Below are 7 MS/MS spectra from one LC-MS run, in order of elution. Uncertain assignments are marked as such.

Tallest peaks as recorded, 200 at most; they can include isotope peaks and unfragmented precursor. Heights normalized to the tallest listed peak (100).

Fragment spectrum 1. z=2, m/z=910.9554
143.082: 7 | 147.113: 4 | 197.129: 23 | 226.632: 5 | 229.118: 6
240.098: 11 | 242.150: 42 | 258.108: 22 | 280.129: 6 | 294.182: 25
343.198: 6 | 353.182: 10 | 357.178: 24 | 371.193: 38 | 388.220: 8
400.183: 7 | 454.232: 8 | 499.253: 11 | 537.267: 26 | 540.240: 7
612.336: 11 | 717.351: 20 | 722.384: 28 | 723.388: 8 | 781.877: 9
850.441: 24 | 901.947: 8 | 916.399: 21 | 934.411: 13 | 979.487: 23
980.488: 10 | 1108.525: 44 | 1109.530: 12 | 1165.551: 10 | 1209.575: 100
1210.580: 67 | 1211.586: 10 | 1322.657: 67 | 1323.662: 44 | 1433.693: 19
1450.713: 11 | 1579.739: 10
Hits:
1) AAVEQLTEEQK[Carbamidomethyl]NEFK 0.75
Fragment ions: b(2) at 143.08 | y(1) at 147.11 | int VE at 229.12 | int EQ-H2O at 240.10 | b(3) at 242.15 | int EQ at 258.11 | y(2) at 294.18 | a(4) at 343.20 | b(4)-H2O at 353.18 | int VEQ at 357.18 | b(4) at 371.19 | b(5) at 499.25 | y(4) at 537.27 | b(6) at 612.34 | y(11)-NH3 2+ at 717.35 | y(5) at 722.38 | y(5) iso1 at 723.39 | y(12)-NH3 2+ at 781.88 | y(6) at 850.44 | prec-H2O 2+ at 901.95 | y(7) at 979.49 | y(7) iso1 at 980.49 | y(8) at 1108.53 | y(8) iso1 at 1109.53 | y(9) at 1209.58 | y(9) iso1 at 1210.58 | y(9) iso2 at 1211.59 | y(10) at 1322.66 | y(10) iso1 at 1323.66 | y(11)-NH3 at 1433.69 | y(11) at 1450.71

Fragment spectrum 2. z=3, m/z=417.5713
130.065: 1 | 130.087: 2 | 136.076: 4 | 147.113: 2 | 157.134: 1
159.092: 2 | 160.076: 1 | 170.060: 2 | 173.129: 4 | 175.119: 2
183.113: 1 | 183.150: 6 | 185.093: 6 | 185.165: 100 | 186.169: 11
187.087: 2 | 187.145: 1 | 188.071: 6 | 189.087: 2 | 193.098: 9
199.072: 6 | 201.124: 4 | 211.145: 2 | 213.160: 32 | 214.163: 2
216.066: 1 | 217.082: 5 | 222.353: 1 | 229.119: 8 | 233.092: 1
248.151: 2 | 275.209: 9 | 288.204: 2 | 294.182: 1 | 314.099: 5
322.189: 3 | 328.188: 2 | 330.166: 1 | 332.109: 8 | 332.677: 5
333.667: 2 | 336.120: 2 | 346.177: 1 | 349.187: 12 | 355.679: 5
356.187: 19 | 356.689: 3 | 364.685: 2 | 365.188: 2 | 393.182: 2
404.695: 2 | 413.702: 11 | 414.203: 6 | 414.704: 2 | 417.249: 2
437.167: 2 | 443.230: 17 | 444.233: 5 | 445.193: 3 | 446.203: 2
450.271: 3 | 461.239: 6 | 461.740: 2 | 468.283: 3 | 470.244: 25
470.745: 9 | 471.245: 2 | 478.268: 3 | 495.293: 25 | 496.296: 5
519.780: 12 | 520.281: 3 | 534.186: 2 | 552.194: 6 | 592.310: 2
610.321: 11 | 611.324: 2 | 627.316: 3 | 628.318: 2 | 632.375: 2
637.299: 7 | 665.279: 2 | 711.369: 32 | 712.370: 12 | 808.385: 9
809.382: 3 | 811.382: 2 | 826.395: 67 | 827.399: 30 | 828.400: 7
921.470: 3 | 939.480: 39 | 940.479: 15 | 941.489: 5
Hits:
1) VLVLDTDYK[Carbamidomethyl]K 0.45
Fragment ions: y(1)-NH3 at 130.09 | imm(Y) at 136.08 | y(1) at 147.11 | a(2) at 185.17 | a(2) iso1 at 186.17 | int DT-CO at 189.09 | int DT-H2O at 199.07 | int LD-CO at 201.12 | b(2) at 213.16 | b(2) iso1 at 214.16 | int DT at 217.08 | int LD at 229.12 | y(3) 2+ at 248.15 | int DTD-H2O at 314.10 | int VLD at 328.19 | int LDT at 330.17 | int DTD at 332.11 | int YK[Carbamidomethyl] at 349.19 | y(5) 2+ at 356.19 | y(5) 2+ iso1 at 356.69 | y(6)-H2O 2+ at 404.70 | y(6) 2+ at 413.70 | y(6) 2+ iso1 at 414.20 | y(6) 2+ iso2 at 414.70 | int LDTD at 445.19 | y(7)-H2O 2+ at 461.24 | y(7)-H2O 2+ iso1 at 461.74 | y(7) 2+ at 470.24 | y(7) 2+ iso1 at 470.75 | y(7) 2+ iso2 at 471.25 | y(3)-NH3 at 478.27 | y(3) at 495.29 | y(3) iso1 at 496.30 | y(8) 2+ at 519.78 | y(8) 2+ iso1 at 520.28 | y(4)-H2O at 592.31 | y(4) at 610.32 | y(4) iso1 at 611.32 | y(5) at 711.37 | y(5) iso1 at 712.37 | y(6)-H2O at 808.39 | y(6)-H2O iso1 at 809.38 | y(6) at 826.40 | y(6) iso1 at 827.40 | y(6) iso2 at 828.40 | y(7)-H2O at 921.47 | y(7) at 939.48 | y(7) iso1 at 940.48 | y(7) iso2 at 941.49

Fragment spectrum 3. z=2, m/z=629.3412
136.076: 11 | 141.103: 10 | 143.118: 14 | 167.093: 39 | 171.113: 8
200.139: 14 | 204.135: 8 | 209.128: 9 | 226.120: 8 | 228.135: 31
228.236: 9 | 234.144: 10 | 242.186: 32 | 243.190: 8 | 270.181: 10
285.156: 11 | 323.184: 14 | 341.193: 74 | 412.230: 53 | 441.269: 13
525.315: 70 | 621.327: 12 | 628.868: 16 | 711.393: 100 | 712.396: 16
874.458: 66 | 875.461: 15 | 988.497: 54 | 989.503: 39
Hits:
1) VGINYWLAH[Carbamidomethyl]K 0.60
2) VGINYWLAHK[Carbamidomethyl] 0.15
Fragment ions (best match): imm(Y) at 136.08 | int GI-CO at 143.12 | int GI at 171.11 | int IN-CO at 200.14 | int IN at 228.14 | a(3) at 242.19 | a(3) iso1 at 243.19 | b(3) at 270.18 | int GIN at 285.16 | y(2)-H2O at 323.18 | y(2) at 341.19 | y(3) at 412.23 | y(4) at 525.32 | y(5) at 711.39 | y(5) iso1 at 712.40 | y(6) at 874.46 | y(6) iso1 at 875.46 | y(7) at 988.50 | y(7) iso1 at 989.50

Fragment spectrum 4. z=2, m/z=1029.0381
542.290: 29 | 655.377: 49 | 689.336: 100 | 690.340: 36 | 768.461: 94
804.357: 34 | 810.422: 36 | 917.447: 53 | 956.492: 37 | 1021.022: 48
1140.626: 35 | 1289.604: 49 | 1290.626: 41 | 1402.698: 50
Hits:
1) KGAEK[Formyl]LLGSLDIDHNQYK 0.30
2) K[Formyl]GAEKLLGSLDIDHNQYK 0.05
Fragment ions (best match): b(5) at 542.29 | b(6) at 655.38 | y(5) at 689.34 | y(5) iso1 at 690.34 | b(7) at 768.46 | y(6) at 804.36 | b(15) 2+ at 810.42 | y(7) at 917.45 | b(11) at 1140.63 | y(11) at 1289.60 | y(12) at 1402.70

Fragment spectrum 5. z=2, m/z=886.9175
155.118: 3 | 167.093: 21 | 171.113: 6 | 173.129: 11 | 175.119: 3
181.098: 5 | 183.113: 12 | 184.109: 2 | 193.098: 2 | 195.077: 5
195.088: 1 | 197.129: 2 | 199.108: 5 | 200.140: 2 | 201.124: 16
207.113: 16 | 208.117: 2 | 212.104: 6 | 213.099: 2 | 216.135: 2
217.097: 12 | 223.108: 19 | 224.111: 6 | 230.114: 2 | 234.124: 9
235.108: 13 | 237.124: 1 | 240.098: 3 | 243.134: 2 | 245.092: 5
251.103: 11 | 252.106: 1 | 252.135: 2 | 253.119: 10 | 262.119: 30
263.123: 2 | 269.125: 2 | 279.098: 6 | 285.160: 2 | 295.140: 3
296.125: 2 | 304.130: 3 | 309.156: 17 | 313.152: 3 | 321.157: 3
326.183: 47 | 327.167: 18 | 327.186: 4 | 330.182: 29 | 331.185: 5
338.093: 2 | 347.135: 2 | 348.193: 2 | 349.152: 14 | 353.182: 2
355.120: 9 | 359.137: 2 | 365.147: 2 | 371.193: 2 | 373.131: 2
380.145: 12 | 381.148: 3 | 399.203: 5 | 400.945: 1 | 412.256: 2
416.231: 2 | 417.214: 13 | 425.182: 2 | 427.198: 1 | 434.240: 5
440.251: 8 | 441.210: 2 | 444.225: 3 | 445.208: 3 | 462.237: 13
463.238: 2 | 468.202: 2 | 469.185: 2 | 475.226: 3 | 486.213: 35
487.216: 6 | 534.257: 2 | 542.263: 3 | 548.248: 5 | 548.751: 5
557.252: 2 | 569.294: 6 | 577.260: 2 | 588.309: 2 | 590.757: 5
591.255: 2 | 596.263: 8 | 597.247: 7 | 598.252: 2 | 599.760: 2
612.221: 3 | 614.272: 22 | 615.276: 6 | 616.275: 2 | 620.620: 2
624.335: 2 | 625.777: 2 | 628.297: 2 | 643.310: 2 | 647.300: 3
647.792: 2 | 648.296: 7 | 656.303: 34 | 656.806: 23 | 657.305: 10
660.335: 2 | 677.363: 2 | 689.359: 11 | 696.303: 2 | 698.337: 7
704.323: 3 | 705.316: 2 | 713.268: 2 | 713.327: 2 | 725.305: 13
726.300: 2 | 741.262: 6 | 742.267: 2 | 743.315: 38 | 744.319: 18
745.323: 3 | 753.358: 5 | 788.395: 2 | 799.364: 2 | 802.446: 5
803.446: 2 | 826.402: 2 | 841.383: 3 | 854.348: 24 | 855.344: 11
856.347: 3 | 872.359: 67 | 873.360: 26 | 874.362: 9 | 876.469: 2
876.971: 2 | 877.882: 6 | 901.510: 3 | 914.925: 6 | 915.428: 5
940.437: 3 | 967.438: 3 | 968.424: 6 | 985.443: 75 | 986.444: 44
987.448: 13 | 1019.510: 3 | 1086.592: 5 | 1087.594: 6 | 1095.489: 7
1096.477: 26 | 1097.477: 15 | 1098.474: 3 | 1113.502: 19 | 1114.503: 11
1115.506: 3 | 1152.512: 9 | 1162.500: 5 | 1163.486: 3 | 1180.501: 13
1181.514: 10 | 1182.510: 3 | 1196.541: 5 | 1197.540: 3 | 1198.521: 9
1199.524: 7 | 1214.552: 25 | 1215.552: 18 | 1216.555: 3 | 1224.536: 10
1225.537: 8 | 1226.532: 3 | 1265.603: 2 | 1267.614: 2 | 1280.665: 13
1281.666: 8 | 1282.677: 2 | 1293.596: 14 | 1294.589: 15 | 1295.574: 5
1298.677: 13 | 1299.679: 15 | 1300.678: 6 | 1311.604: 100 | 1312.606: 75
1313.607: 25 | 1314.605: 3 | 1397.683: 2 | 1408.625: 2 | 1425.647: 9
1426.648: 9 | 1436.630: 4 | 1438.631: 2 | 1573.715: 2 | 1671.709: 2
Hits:
1) LSFNPTQLEEQC[Carbamidomethyl]H[Carbamidomethyl]I 0.75
Fragment ions: int PT-CO at 171.11 | a(2) at 173.13 | int PT-H2O at 181.10 | b(2)-H2O at 183.11 | int NP-CO at 184.11 | int PT at 199.11 | b(2) at 201.12 | int SF-CO at 207.11 | int SF-CO iso1 at 208.12 | int NP at 212.10 | int SF-H2O at 217.10 | int TQ at 230.11 | int FN-CO at 234.12 | int SF at 235.11 | int LE at 243.13 | int FN at 262.12 | int FN iso1 at 263.12 | int NPT-H2O at 295.14 | int PTQ-H2O at 309.16 | int NPT at 313.15 | y(2) at 326.18 | int PTQ at 327.17 | y(2) iso1 at 327.19 | b(3)-H2O at 330.18 | b(3)-H2O iso1 at 331.19 | b(3) at 348.19 | int SFN at 349.15 | int QLE-H2O at 353.18 | int C[Carbamidomethyl]H[Carbamidomethyl] at 355.12 | int QLE at 371.19 | a(4) at 434.24 | int PTQL at 440.25 | int NPTQ at 441.21 | b(4)-H2O at 444.23 | b(4)-NH3 at 445.21 | b(4) at 462.24 | b(4) iso1 at 463.24 | y(3)-H2O at 468.20 | y(3) at 486.21 | y(3) iso1 at 487.22 | b(5)-NH3 at 542.26 | y(8)-H2O 2+ at 548.25 | y(8)-H2O 2+ iso1 at 548.75 | y(8) 2+ at 557.25 | int PTQLE at 569.29 | y(4)-H2O at 596.26 | y(4)-NH3 at 597.25 | y(4)-NH3 iso1 at 598.25 | int EQC[Carbamidomethyl]H[Carbamidomethyl] at 612.22 | y(4) at 614.27 | y(4) iso1 at 615.28 | y(4) iso2 at 616.28 | b(6)-NH3 at 643.31 | y(10)-H2O 2+ at 647.30 | y(10)-NH3 2+ at 647.79 | y(10) 2+ at 656.30 | y(10) 2+ iso1 at 656.81 | y(10) 2+ iso2 at 657.31 | b(6) at 660.34 | int PTQLEE at 698.34 | y(11)-H2O 2+ at 704.32 | y(11) 2+ at 713.33 | y(5)-H2O at 725.31 | y(5) at 743.32 | y(5) iso1 at 744.32 | y(5) iso2 at 745.32 | b(7) at 788.40 | y(6)-H2O at 854.35 | y(6)-H2O iso1 at 855.34 | y(6)-H2O iso2 at 856.35 | y(6) at 872.36 | y(6) iso1 at 873.36 | y(6) iso2 at 874.36 | y(7)-H2O at 967.44 | y(7)-NH3 at 968.42 | y(7) at 985.44 | y(7) iso1 at 986.44 | y(7) iso2 at 987.45 | y(8)-H2O at 1095.49 | y(8)-NH3 at 1096.48 | y(8)-NH3 iso1 at 1097.48 | y(8)-NH3 iso2 at 1098.47 | y(8) at 1113.50 | y(8) iso1 at 1114.50 | y(8) iso2 at 1115.51 | y(9)-H2O at 1196.54 | y(9)-H2O iso1 at 1197.54 | y(9) at 1214.55 | y(9) iso1 at 1215.55 | y(9) iso2 at 1216.56 | y(10)-H2O at 1293.60 | y(10)-H2O iso1 at 1294.59 | y(10) at 1311.60 | y(10) iso1 at 1312.61 | y(10) iso2 at 1313.61 | y(10) iso3 at 1314.61 | y(11)-NH3 at 1408.63 | y(11) at 1425.65 | y(11) iso1 at 1426.65

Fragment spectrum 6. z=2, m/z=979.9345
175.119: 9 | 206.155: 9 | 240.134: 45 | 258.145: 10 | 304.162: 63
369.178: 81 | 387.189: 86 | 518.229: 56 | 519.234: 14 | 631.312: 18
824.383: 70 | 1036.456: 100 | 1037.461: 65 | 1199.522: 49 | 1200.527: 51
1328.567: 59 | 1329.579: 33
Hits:
1) [Carbamidomethyl]-VTEMLEYPDYELDER 0.75
Fragment ions: y(1) at 175.12 | b(2)-H2O at 240.13 | b(2) at 258.15 | y(2) at 304.16 | b(3)-H2O at 369.18 | b(3) at 387.19 | b(4) at 518.23 | b(4) iso1 at 519.23 | b(5) at 631.31 | y(6) at 824.38 | y(8) at 1036.46 | y(8) iso1 at 1037.46 | y(9) at 1199.52 | y(9) iso1 at 1200.53 | y(10) at 1328.57 | y(10) iso1 at 1329.58

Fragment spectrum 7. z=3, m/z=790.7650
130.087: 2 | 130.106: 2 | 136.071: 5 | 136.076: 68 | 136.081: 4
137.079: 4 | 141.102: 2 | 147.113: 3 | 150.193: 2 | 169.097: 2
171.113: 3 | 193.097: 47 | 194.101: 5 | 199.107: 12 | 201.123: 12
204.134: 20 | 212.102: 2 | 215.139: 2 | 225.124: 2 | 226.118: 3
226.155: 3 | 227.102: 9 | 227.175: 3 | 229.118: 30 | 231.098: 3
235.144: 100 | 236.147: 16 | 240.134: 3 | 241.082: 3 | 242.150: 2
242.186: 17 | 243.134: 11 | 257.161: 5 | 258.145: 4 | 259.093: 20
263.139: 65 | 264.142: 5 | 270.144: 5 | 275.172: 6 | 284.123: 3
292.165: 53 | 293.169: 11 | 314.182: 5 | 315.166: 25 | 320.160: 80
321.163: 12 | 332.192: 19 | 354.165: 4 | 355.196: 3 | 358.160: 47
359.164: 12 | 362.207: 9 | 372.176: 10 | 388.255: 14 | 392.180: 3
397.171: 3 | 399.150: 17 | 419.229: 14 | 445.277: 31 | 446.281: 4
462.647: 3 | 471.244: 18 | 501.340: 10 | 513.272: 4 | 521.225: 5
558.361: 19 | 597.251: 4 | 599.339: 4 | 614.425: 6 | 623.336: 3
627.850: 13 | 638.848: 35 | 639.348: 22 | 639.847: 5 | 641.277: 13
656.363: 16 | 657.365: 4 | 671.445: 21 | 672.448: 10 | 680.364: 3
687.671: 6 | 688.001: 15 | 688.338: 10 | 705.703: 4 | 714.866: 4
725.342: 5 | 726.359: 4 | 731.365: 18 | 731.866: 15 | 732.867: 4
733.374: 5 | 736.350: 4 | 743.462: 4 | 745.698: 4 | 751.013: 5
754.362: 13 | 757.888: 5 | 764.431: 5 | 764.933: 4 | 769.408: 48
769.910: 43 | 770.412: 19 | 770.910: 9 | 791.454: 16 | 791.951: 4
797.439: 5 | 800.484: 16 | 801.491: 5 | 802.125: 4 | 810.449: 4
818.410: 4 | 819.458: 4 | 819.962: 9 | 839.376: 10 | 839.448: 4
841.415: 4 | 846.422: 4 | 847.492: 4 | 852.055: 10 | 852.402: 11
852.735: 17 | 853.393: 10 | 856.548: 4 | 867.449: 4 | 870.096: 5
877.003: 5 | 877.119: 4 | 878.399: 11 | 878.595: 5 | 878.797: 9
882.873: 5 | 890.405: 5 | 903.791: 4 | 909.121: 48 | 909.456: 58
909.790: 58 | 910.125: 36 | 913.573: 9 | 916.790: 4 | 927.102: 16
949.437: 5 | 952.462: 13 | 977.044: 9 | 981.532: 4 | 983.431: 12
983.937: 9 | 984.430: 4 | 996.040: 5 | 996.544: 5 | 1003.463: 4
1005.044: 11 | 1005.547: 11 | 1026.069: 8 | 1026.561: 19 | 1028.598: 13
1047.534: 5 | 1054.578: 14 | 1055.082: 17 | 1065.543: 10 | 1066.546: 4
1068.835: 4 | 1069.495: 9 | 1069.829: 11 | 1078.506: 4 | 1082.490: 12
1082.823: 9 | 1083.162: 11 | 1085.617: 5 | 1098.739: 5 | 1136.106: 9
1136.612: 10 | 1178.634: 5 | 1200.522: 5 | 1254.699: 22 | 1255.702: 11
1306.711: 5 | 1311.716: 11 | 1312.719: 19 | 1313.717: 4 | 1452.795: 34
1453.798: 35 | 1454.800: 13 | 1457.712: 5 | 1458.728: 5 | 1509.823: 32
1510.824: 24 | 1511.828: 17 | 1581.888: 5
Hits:
1) VYVEELKPTPEGDLEILLQK[Carbamidomethyl] 0.75
Fragment ions: imm(Y) at 136.08 | imm(Y) iso1 at 137.08 | y(1) at 204.13 | a(2) at 235.14 | a(2) iso1 at 236.15 | b(2) at 263.14 | b(2) iso1 at 264.14 | int PEG at 284.12 | y(2)-H2O at 314.18 | y(2)-NH3 at 315.17 | y(2) at 332.19 | int EEL-H2O at 354.17 | int VEE at 358.16 | int VEE iso1 at 359.16 | b(3) at 362.21 | int EEL at 372.18 | int YVE at 392.18 | int PEGD at 399.15 | y(3) at 445.28 | y(3) iso1 at 446.28 | int VEEL at 471.24 | int YVEE at 521.23 | y(4) at 558.36 | int PTPEGD at 597.25 | int PEGDLE at 641.28 | y(11) 2+ at 656.36 | y(5) at 671.45 | y(5) iso1 at 672.45 | b(6) at 733.37 | y(6) at 800.48 | y(6) iso1 at 801.49 | y(14)-H2O 2+ at 810.45 | y(14) 2+ at 819.46 | b(15)-H2O 2+ at 841.42 | y(7) at 913.57 | y(17)-H2O 2+ at 996.04 | y(17)-H2O 2+ iso1 at 996.54 | y(17) 2+ at 1005.04 | y(17) 2+ iso1 at 1005.55 | y(8) at 1028.60 | y(18) 2+ at 1054.58 | y(18) 2+ iso1 at 1055.08 | y(9) at 1085.62 | y(19) 2+ at 1136.11 | y(19) 2+ iso1 at 1136.61 | y(11) at 1311.72 | b(13) at 1457.71 | y(13) at 1509.82 | y(13) iso1 at 1510.82 | y(13) iso2 at 1511.83

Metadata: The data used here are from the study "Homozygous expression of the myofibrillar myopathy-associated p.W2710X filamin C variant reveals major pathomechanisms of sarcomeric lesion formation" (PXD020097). Species of origin: Mus musculus. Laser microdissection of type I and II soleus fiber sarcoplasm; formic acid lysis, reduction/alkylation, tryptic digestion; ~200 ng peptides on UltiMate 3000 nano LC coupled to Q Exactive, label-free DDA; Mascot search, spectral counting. Recorded for this sample: material: soleus muscle fiber sarcoplasm, laser-microdissected; extract: tryptic digest. The peptides come from proteins digested with trypsin. Instrument = Q Exactive.